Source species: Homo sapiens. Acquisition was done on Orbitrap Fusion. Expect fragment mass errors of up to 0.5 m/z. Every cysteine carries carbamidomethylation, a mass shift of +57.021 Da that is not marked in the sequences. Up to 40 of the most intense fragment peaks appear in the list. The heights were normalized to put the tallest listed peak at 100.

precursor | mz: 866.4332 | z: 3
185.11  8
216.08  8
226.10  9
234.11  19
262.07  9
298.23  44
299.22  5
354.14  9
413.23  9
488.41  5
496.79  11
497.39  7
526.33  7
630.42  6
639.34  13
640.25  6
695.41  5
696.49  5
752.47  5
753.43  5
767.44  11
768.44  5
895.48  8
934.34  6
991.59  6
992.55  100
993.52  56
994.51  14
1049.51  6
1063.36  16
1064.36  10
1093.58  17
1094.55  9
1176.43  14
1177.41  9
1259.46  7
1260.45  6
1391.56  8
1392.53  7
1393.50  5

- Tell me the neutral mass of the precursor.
  Subtract 1.00728 from the m/z and multiply the result by 3: 2596.278 Da.

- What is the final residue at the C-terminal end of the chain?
  Arginine, symbol R.

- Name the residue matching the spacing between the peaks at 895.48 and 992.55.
  Here the gap is 97.07, a match for proline (P) with its residue mass of 97.05.

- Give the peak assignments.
  185.11: y1 +R[Label:13C(6)15N(4)]
298.23: y2 +L
413.23: y3 +D
526.33: y4 +I
639.34: y5 +L
767.44: y6 +Q
895.48: y7 +Q
992.55: y8 +P
496.79: y8²⁺
1093.58: y9 +T
262.07: b2 +NF
934.34: b7
1063.36: b8 +E
1176.43: b9 +I
1391.56: b11 +TN
696.49: b11²⁺
1259.46: b10-H2O
630.42: b10-H2O²⁺
234.11: a2
768.44: y6 isotope
993.52: y8 isotope
1064.36: b8 isotope
1094.55: y9 isotope
1177.41: b9 isotope
1392.53: b11 isotope

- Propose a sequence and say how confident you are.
  NFYNEHEEITNLTPQQLIDLR[Label:13C(6)15N(4)], almost certain, 99%

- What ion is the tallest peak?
  For m/z 992.55, the assignment is y8: the last 8 residues (PQQLIDLR), charge 1+.

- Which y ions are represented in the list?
  y1, y2, y3, y4, y5, y6, y7, y8 and y9.

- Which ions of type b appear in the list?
  b2, b7, b8, b9 and b11.

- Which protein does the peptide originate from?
  ATP-dependent RNA helicase DDX42 (DDX42, Q86XP3), residues 216 to 236.